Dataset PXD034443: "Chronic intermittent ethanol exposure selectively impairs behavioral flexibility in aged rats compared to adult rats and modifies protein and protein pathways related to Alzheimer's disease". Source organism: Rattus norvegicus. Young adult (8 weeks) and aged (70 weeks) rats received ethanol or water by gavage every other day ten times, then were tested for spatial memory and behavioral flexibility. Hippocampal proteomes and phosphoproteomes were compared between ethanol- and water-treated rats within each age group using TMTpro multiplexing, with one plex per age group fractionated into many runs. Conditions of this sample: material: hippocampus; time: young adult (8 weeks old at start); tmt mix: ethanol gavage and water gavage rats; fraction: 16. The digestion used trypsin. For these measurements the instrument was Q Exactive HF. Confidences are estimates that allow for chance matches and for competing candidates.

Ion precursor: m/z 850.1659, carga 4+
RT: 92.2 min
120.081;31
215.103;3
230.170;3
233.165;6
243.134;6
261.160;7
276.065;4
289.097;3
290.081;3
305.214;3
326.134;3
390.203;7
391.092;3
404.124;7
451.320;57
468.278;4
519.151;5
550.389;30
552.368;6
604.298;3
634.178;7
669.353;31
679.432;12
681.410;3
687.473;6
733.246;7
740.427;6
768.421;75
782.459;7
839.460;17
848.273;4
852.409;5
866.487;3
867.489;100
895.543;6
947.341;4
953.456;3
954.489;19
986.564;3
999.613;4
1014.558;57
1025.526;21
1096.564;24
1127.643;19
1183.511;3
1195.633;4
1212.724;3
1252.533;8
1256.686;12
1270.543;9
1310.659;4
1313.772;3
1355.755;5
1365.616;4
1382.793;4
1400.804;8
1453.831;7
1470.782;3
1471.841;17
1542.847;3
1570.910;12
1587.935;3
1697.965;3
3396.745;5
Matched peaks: 451.320 y1 +K(tmtpro), 550.389 y2 +V, 679.432 y3 +E, 839.460 y4 +C(cam), 954.489 y5 +D, 1025.526 y6 +A, 1096.564 y7 +A, 1195.633 y8 +V, 1310.659 y9 +D, 468.278 b1 +(tmtpro)-Y, 669.353 b3 +SN, 768.421 b4 +V, 867.489 b5 +V, 1014.558 b6 +F, 1127.643 b7 +L, 1256.686 b8 +E, 1355.755 b9 +V, 1470.782 b10 +D, 740.427 a4, 986.564 a6, 215.103 int(VD), 233.165 int(FL-CO), 243.134 int(LE), 261.160 int(FL), 276.065 int(DC(cam)), 289.097 int(C(cam)Q), 290.081 int(C(cam)E), 390.203 int(FLE), 391.092 int(DDC(cam)), 404.124 int(DC(cam)Q), 519.151 int(DDC(cam)Q), 120.081 F immonium, 305.214 tag ion
Proposed sequence: (tmtpro)-YSNVVFLEVDVDDC(cam)QDVAADC(cam)EVK(tmtpro) (high)
Mods: a TMTpro tag on the N-terminus, carbamidomethylation on C14, carbamidomethylation on C21 and a TMTpro tag on K24; Molecular formula: C134[13C]14H231N31[15N]4O51S2; Precursor error: -0.2 ppm; Share of listed intensity explained: 78%; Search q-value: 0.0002; Residues whose order the peaks leave open: S2-N3, V11-Q15